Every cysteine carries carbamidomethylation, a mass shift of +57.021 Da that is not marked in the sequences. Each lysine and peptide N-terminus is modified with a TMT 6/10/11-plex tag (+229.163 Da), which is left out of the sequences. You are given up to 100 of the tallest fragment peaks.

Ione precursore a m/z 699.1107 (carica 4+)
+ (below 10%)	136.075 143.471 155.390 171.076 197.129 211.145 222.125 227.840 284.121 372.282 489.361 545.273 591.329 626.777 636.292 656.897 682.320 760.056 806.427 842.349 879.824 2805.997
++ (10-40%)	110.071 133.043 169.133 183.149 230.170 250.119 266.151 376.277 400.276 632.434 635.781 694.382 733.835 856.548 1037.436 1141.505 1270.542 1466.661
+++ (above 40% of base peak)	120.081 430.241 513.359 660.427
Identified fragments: y4 at 430.241 | y5 +D at 545.273 | y6 +H at 682.320 | y7 +C at 842.349 | y10 +GEL at 1141.505 | y11 +E at 1270.542 | y11^2 at 635.781 | y13 +PV at 1466.661 | y13^2 at 733.835 | b2 +GL at 400.276 | b3 +L at 513.359 | b4 +F at 660.427 | b6 +PV at 856.548 | y11-H2O^2 at 626.777 | a2 at 372.282 | a4 at 632.434 | internal PV-CO at 169.133 | internal PL-CO at 183.149 | internal PV at 197.129 | internal PL at 211.145 | Imm-H at 110.071 | Imm-F at 120.081 | Imm-C(cam) at 133.043 | whole tag at 230.170
Candidate peptides:
1. GLLFPVCTPLPVEGELCHDPASR 0.99
Monoisotopic mass: 2792.4192 Da
Protein match: Dickkopf-related protein 3 (DKK3, Q9UBP4)
Precursor neutral mass: 2792.414 Da
Order not shown by the fragments: G1-L2, P5-V6, C7-L10, P11-V12, G14-L16, P20-R23

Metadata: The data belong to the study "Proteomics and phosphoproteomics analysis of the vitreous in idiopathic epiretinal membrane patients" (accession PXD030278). The origin of the sample is Homo sapiens. Sample details: material: vitreous humor. enzyme=trypsin. Precursors were fragmented using HCD; instrument: Orbitrap Exploris 480.